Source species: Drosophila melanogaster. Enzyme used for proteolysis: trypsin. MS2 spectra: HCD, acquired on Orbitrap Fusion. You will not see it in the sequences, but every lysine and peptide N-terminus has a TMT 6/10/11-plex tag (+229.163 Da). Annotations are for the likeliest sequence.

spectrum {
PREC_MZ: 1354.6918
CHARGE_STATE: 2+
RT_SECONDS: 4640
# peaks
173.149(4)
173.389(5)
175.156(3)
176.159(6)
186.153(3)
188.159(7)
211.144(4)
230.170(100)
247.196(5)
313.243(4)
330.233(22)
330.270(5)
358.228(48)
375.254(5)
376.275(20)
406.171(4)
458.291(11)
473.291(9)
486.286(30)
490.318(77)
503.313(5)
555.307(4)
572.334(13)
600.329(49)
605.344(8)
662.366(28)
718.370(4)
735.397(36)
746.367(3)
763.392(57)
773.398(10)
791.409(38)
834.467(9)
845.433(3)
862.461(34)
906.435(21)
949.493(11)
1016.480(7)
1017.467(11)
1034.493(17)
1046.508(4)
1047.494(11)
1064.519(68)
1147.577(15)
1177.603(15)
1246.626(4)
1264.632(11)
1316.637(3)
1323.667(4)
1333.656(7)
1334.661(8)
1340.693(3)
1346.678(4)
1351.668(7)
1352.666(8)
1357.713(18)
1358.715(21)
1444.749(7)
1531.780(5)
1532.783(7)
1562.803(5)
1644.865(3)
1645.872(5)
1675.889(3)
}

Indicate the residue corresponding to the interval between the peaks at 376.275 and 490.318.
The interval measures 114.043 and matches asparagine (N), residue mass 114.043.

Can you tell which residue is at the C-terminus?
K = lysine.

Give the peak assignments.
y1+ +K (376.275), y2+ +N (490.318), y3+ +D (605.344), y4+ +G (662.366), y5+ +E (791.409), y6+ +D (906.435), y7+ +Q (1034.493), y8+ +I (1147.577), y10+ +PL (1357.713), y11+ +S (1444.749), y12+ +S (1531.780), y13+ +I (1644.865), b1+ +Q (358.228), b2+ +Q (486.286), b3+ +N (600.329), b4+ +Y (763.392), b5+ +V (862.461), b6+ +S (949.493), b7+ +D (1064.519), b8+ +I (1177.603), b9+ +S (1264.632), b10+ +S (1351.668), y2-NH3+ (473.291), y5-H2O+ (773.398), y7-H2O+ (1016.480), y7-NH3+ (1017.467), y10-NH3+ (1340.693), b4-NH3+ (746.367), b5-NH3+ (845.433), b7-H2O+ (1046.508), b7-NH3+ (1047.494), b9-H2O+ (1246.626), b10-H2O+ (1333.656), a1+ (330.233), a2+ (458.291), a3+ (572.334), a4+ (735.397), a5+ (834.467), a10+ (1323.667), int PL (211.144), int QNY (406.171), cleaved tag (230.170), b10-H2O+ isotope (1334.661), b10+ isotope (1352.666), y10+ isotope (1358.715), y12+ isotope (1532.783), y13+ isotope (1645.872)

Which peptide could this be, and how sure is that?
QQNYVSDISSPLIQDEGDNK
Confidence: 99%

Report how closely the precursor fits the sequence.
theoretical_mz=1354.6926; error=-0.6 ppm.

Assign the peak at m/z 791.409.
The ion at m/z 791.409 is y5+, corresponding to the last 5 residues (EGDNK), charge 1+.

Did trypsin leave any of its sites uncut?
No.